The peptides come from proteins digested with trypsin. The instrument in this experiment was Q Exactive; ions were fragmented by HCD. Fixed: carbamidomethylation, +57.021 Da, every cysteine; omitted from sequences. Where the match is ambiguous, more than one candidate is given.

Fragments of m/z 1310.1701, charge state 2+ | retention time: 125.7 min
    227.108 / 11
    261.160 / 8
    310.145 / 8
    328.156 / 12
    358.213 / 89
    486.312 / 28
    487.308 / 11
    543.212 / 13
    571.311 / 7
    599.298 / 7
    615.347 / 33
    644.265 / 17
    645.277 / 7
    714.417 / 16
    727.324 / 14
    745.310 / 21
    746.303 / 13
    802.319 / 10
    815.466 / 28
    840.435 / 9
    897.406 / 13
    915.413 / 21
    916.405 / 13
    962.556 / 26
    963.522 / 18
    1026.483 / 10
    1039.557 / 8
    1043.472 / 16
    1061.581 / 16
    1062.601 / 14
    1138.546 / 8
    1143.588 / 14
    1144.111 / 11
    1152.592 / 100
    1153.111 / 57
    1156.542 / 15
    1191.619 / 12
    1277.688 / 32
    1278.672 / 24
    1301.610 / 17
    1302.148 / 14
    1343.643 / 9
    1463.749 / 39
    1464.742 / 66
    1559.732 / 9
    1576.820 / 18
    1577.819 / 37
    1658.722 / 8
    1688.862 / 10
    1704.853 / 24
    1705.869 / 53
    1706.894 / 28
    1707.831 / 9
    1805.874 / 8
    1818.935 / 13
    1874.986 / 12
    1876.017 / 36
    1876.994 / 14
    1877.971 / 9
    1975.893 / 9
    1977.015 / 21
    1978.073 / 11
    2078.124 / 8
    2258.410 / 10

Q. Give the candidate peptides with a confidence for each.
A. GGSDPETTGIQIWSEVFTVEKPGGK
Chance of being right: 99%

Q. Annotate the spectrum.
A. [(358.21, "y4"), (1464.74, "y13 isotope"), (1463.75, "y13"), (615.35, "y6"), (1277.69, "y12"), (486.31, "y5"), (815.47, "y8"), (745.31, "b8"), (915.41, "b10"), (1576.82, "y14"), (644.27, "b7"), (714.42, "y7"), (1061.58, "y10"), (1043.47, "b11"), (1156.54, "b12"), (1143.59, "y21-17^2"), (543.21, "b6"), (897.41, "b10-18"), (1874.99, "y17"), (802.32, "b9"), (1138.55, "b12-18"), (261.16, "y3")]

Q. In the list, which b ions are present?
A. b6, b7, b8, b9, b10, b11 and b12.

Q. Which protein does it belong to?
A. Atlastin-3 (ATL3, Q6DD88), residues 110 to 134.

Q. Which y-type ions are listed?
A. y3, y4, y5, y6, y7, y8, y10, y12, y13, y14 and y17.